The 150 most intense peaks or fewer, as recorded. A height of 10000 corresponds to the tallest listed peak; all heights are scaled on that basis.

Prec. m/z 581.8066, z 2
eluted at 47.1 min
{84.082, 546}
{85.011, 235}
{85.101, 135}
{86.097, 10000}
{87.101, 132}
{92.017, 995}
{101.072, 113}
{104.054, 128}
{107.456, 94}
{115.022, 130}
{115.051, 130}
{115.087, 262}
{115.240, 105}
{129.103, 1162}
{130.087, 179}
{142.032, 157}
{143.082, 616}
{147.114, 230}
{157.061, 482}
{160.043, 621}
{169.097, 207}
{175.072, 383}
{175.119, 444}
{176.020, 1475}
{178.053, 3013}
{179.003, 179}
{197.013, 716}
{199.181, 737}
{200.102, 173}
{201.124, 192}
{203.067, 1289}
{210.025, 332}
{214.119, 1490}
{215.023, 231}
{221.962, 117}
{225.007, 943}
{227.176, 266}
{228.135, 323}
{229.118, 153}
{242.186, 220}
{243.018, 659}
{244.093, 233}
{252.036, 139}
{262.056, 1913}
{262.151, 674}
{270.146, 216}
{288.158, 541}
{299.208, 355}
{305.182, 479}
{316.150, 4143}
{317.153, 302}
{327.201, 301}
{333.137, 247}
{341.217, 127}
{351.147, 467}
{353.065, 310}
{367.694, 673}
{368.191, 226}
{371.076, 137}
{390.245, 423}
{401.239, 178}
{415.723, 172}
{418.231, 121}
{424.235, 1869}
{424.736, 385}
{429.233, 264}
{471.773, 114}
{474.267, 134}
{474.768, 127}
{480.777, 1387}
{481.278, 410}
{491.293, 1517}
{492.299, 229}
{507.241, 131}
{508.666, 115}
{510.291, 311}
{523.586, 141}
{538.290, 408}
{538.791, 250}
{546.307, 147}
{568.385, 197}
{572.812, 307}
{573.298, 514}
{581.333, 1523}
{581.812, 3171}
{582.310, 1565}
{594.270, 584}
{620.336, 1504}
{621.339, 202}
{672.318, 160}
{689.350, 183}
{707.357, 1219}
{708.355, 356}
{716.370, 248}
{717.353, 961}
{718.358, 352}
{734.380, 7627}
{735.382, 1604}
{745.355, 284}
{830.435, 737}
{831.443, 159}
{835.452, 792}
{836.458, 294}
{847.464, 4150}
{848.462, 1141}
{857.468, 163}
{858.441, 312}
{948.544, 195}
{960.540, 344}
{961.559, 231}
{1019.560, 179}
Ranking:
1. SDIINETKSR: 0.99
Molecular formula: C47H83N15O19 | Monoisotopic mass: 1161.5990 Da | Intensity explained: 60% | Bond coverage: 9 of 9 | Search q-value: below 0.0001 | Measured neutral mass: 1161.599 Da | Order not fixed by the main ion series: none
Explained peaks:
- imm(L/I), 86.10
- y6, 734.38
- y7, 847.46
- b3, 316.15
- y7(2+), 424.24
- y6 M+1, 735.38
- y4, 491.29
- y5, 620.34
- y8(2+), 480.78
- b2, 203.07
- y7 M+1, 848.46
- y6-NH3, 717.35
- int(II-CO), 199.18
- y7-NH3, 830.44
- y2, 262.15
- y6(2+), 367.69
- imm(K-NH3), 84.08
- a3, 288.16
- precursor-NH3(2+), 573.30
- y1, 175.12
- y3, 390.25
- y8(2+) M+1, 481.28
- y9(2+), 538.29
- y7(2+) M+1, 424.74
- a2, 175.07
- y6-NH3 M+1, 718.36
- y8, 960.54
- int(IN), 228.14
- b3 M+1, 317.15
- int(II), 227.18
- b4, 429.23
- y9(2+) M+1, 538.79
- y6-H2O, 716.37
- int(NE), 244.09
- y4 M+1, 492.30
- y5 M+1, 621.34
- int(DI-CO), 201.12
- a4, 401.24
- y7-NH3(2+), 415.72
- b6, 672.32
- y7-NH3 M+1, 831.44
- int(DI), 229.12
- y4-NH3, 474.27
- imm(L/I) M+1, 87.10
- int(IIN), 341.22
- y8-H2O(2+), 471.77

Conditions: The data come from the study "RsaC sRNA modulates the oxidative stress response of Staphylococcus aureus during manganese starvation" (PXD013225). Taxonomy: Staphylococcus aureus. Conditions of this sample: material: cytoplasmic proteins; method: label-free nanoLC-MS/MS. Protein digestion was performed with trypsin.